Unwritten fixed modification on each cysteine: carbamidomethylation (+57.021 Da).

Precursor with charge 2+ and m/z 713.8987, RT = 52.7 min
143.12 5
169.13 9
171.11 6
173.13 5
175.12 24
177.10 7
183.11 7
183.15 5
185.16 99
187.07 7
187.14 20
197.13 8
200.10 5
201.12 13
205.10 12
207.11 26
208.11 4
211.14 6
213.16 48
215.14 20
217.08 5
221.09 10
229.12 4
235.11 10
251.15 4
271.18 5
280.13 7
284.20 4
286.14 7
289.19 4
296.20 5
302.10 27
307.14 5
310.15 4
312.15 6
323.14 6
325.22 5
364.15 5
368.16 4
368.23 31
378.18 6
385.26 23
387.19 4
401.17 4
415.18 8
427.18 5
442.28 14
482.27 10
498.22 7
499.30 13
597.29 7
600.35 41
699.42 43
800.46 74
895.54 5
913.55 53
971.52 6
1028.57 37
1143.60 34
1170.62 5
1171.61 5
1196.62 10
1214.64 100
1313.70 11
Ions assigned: 175.12 (y1), 385.26 (y3), 499.30 (y4), 600.35 (y5), 699.42 (y6), 800.46 (y7), 913.55 (y8), 1028.57 (y9), 1143.60 (y10), 1214.64 (y11), 1313.70 (y12), 213.16 (b2), 284.20 (b3), 271.18 (y2-NH3), 368.23 (y3-NH3), 482.27 (y4-NH3), 895.54 (y8-H2O), 1196.62 (y11-H2O), 185.16 (a2), 143.12 (VA-CO internal), 171.11 (VA internal), 173.13 (TV-CO internal), 183.11 (TV-H2O internal), 183.15 (PL-CO internal), 187.07 (AD internal), 187.14 (LT-CO internal), 197.13 (LT-H2O internal), 201.12 (TV internal), 211.14 (PL internal), 215.14 (LT internal), 229.12 (DL internal), 286.14 (VAD internal), 302.10 (ADD internal), 401.17 (VADD internal), 415.18 (ADDL internal)
Candidates:
- IVADDLTVTNPLR (very high)
Modified residues: none
Theoretical neutral mass: 1425.7827 Da
Precursor mass error: +0.1 ppm
Bond coverage: 11 of 12
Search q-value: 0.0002
From protein: Enolase (MMYC01_204193, A0A175W3F4)
Location: 319-331
Species: Madurella mycetomatis

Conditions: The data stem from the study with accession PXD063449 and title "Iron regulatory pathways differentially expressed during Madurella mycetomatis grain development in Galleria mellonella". Taxon: Madurella mycetomatis. The sample: strain: MM55; material: mycelia; treatment: iron limitation; time: 7 days; medium: iron-deplete yeast nitrogen base with glucose and glutamine, pH 6.5; extract: SDS lysate, FASP tryptic digest. Digestion of the proteins employed trypsin. Acquisition: HCD on Q Exactive.